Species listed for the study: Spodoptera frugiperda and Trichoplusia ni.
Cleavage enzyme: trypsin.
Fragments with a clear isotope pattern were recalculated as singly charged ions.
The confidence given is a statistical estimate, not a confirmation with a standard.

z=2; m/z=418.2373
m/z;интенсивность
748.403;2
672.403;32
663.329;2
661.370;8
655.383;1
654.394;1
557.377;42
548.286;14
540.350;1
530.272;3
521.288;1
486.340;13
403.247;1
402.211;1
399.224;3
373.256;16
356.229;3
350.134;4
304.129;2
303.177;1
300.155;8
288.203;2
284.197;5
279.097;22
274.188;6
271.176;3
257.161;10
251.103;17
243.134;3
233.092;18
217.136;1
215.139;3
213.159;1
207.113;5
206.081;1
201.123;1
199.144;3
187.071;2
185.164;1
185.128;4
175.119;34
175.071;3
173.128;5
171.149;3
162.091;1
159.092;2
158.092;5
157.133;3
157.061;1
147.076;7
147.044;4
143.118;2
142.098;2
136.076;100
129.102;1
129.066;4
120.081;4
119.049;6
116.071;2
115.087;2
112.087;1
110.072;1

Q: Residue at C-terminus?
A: Arginine, R.

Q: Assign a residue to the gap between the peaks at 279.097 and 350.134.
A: The two peaks differ by 71.037; this matches alanine (A), residue mass 71.037.

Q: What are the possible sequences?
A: YDALVVR - confident

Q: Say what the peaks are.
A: 175.119 is y1, 274.188 is y2, 373.256 is y3, 486.340 is y4, 557.377 is y5, 672.403 is y6, 279.097 is b2, 350.134 is b3, 158.092 is y1-NH3, 257.161 is y2-NH3, 356.229 is y3-NH3, 540.350 is y5-NH3, 654.394 is y6-H2O, 655.383 is y6-NH3, 251.103 is a2, 157.133 is AL-CO internal, 171.149 is VV-CO internal, 185.128 is AL internal, 185.164 is LV-CO internal, 187.071 is DA internal, 199.144 is VV internal, 213.159 is LV internal, 284.197 is ALV internal, 300.155 is DAL internal, 399.224 is DALV internal, 112.087 is imm R-NH3, 136.076 is imm Y

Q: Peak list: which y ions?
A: y1, y2, y3, y4, y5 and y6.

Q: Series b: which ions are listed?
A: b2 and b3.